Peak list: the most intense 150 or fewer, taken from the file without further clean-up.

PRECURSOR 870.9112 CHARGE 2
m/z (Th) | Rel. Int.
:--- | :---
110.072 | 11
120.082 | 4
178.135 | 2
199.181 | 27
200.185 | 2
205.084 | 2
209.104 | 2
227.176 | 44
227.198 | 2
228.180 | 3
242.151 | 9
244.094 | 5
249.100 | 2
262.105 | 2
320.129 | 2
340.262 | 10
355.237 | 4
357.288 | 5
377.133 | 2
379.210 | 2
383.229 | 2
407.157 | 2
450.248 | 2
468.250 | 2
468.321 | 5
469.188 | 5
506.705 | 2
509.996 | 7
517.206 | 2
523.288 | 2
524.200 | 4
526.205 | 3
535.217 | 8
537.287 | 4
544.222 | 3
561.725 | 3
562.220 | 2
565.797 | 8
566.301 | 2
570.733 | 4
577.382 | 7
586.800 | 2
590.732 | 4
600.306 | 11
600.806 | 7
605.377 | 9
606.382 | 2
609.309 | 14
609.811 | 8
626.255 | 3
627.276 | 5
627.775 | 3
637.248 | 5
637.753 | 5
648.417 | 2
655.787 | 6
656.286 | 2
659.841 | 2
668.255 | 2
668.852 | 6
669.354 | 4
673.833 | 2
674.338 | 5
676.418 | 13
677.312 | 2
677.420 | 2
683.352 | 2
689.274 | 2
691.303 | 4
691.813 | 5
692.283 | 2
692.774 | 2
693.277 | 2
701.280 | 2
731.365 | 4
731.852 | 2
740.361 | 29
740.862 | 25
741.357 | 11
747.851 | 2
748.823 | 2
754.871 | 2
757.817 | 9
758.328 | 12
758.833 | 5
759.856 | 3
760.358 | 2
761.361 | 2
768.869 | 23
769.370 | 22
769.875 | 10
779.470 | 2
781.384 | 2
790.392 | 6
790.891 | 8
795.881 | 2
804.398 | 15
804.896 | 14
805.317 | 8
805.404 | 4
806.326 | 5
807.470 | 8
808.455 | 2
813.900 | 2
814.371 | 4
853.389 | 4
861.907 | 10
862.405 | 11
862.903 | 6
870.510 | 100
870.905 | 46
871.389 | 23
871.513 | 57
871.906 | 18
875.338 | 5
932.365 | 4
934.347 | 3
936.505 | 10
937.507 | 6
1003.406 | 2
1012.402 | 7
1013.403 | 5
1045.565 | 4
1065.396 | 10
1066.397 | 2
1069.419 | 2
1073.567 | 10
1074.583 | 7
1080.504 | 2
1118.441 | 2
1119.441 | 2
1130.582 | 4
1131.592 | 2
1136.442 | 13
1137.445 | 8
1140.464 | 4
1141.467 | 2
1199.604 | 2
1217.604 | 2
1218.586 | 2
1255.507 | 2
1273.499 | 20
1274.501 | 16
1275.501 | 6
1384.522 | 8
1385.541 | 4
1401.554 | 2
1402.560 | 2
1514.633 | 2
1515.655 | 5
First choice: LLLQHAMEHGSFDGAD
Confidence: 99%
Other contenders: -
Calculated monoisotopic mass: 1739.7937 Da
Share of listed intensity explained: 63%
From protein: Glycogenin-2 (GYG2, O15488)
Residues: 181-196
Taxon: Homo sapiens
Neutral mass: 1739.808 Da
Peak labels: p++ (870.905) | b2 (227.176) | b13++ (740.361) | a2 (199.181) | b13++ 13C (740.862) | b14++ (768.869) | b14++ 13C (769.370) | y12 (1273.499) | y12 13C (1274.501) | b15++ (804.398) | b15++ 13C (804.896) | b11++ (609.309) | y11 (1136.442) | b6 (676.418) | Imm-H (110.072) | b11-H2O++ (600.306) | p-H2O++ 13C (862.405) | b13++ 13C2 (741.357) | p-H2O++ (861.907) | y10 (1065.396) | b9 (1073.567) | b14++ 13C2 (769.875) | b3 (340.262) | b8 (936.505) | y14++ (757.817) | int. LQ (242.151) | b5 (605.377) | b11++ 13C (609.811) | y11 13C (1137.445) | y8 (805.317) | b7 (807.470) | b10++ (565.797) | y13-NH3 (1384.522) | a5 (577.382) | b11-H2O++ 13C (600.806) | p-H2O++ 13C2 (862.903) | b8 13C (937.507) | y12 13C2 (1275.501) | y8 13C (806.326) | y12++ (637.248) | y3-H2O (244.094) | b4 (468.321) | b12-NH3++ (674.338) | y12++ 13C (637.753) | int. HAME (469.188) | b15++ 13C2 (805.404) | b10 (1130.582) | y5 (524.200) | a9 (1045.565) | y15++ (814.371) | Imm-F (120.082) | int. LLQ (355.237) | b9++ (537.287) | b13-H2O++ (731.365) | b14-H2O++ (759.856) | y9 (934.347) | b2 13C (228.180) | y10 13C (1066.397) | y14 (1514.633) | b6 13C (677.420) | y13-H2O++ (692.283) | int. HA (209.104) | int. LQHA (450.248) | b12-H2O++ (673.833) | b5 13C (606.382) | y13 (1401.554) | y13++ (701.280) | y4 (377.133) | y13-NH3++ 13C (693.277) | b10++ 13C (566.301) | y3 (262.105) | y13-NH3++ (692.774) | y7 (668.255) | b14-H2O++ 13C (760.358) | y14-H2O++ (748.823) | y11-H2O 13C (1119.441) | int. GSFD (407.157) | y11-H2O (1118.441) | b11 (1217.604) | y12-H2O (1255.507) | b13-NH3++ (731.852) | int. LQH (379.210) | b11-H2O (1199.604) | a2 13C (200.185) | b15-NH3++ (795.881) | b10 13C (1131.592) | y2 (205.084) | y13 13C (1402.560)

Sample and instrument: Sample origin: Homo sapiens. Fragmentation = HCD.